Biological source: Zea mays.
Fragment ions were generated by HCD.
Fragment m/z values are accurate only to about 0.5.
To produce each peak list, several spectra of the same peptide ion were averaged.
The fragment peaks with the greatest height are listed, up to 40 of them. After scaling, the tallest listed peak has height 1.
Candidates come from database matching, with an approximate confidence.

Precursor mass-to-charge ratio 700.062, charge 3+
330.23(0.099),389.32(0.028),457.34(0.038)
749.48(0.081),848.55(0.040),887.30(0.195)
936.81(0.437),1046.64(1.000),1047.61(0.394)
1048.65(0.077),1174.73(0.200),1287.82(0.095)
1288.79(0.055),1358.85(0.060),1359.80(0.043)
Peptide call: LLVDDIAALKPTVFC(cam)AVPR, 90%
Modifications: carbamidomethylation on C15 | Theoretical neutral mass: 2097.1656 Da | Matched intensity: 91% | Residues the ladder does not order: D4-A7, P11-T12, F14-R19
Ion assignments:
- 749.48: y6
- 848.55: y7
- 1046.64: y9
- 1174.73: y10
- 1287.82: y11
- 1358.85: y12
- 887.30: y16++
- 936.81: y17++
- 1047.61: y9 isotope
- 1288.79: y11 isotope
- 1359.80: y12 isotope